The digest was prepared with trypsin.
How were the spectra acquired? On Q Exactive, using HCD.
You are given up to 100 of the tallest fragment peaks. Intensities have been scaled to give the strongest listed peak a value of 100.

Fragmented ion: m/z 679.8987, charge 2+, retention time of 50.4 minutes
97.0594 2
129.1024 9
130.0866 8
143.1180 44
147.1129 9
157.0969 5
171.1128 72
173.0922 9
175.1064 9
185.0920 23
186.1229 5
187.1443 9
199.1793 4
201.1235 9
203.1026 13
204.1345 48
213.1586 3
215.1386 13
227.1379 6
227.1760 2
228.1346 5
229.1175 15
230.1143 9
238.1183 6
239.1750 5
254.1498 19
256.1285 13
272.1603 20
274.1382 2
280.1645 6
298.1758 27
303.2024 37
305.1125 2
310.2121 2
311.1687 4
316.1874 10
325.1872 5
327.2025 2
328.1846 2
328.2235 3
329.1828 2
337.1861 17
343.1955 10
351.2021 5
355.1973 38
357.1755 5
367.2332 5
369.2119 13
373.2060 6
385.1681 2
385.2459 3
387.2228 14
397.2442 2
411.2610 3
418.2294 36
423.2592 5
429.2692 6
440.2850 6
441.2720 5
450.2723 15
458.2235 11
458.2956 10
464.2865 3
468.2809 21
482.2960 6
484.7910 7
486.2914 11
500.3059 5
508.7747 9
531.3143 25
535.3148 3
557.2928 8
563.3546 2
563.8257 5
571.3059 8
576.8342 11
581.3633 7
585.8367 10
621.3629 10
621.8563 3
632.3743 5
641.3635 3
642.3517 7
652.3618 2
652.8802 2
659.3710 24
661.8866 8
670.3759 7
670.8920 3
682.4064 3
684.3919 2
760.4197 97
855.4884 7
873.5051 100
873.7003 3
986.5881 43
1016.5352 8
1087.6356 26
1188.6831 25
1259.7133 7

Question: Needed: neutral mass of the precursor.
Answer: In daltons, 1357.783, from (m/z − 1.00728) × 2.

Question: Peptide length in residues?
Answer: 13 residues long.

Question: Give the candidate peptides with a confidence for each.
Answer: VATTLLTQIDVGK [secure, 99%]

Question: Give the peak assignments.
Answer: 873.5051 y8, 760.4197 y7, 171.1128 b2, 204.1345 y2, 143.1180 a2, 986.5881 y9, 355.1973 b4-18, 303.2024 y3, 418.2294 y4, 298.1758 int TTL-18, 1087.6356 y10, 531.3143 y5, 1188.6831 y11, 659.3710 y6, 185.0920 int TT-18, 468.2809 b5-18, 272.1603 b3, 254.1498 b3-18, 229.1175 int ID, 387.2228 int ATTL, 256.1285 int ATT-18, 203.1026 int TT, 215.1386 int TL, 458.2235 int TQID, 486.2914 b5, 621.3629 y12-18^2, 343.1955 int LTQ, 585.8367 y11-18^2, 458.2956 a5, 316.1874 int TTL, 175.1064 int TT-28, 230.1143 int TQ, 147.1129 y1, 129.1024 y1-18, 173.0922 int AT, 201.1235 int ID-28, 187.1443 int TL-28, 130.0866 y1-17, 855.4884 y8-18, 642.3517 y6-17, 1259.7133 y12, 484.7910 y9-18^2, 581.3633 b6-18, 373.2060 b4, 429.2692 int TTLL, 157.0969 int VG, 186.1229 y2-18, 325.1872 int LTQ-18, 357.1755 int QID, 199.1793 int LL-28, 670.8920 p-18^2, 621.8563 y12-17^2, 328.2235 int TLL, 641.3635 y6-18, 682.4064 b7-18, 535.3148 y10-18^2, 310.2121 int TLL-18, 328.1846 int IDV, 274.1382 int ATT, 227.1760 int LL

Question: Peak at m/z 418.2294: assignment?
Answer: At m/z 418.2294 the ion is y4, which denotes the last 4 residues (DVGK), charge 1+.

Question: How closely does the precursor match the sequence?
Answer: The calculated value is m/z 679.8981, and the resulting error is +0.9 ppm.

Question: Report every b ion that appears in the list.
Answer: b2, b3, b4 and b5.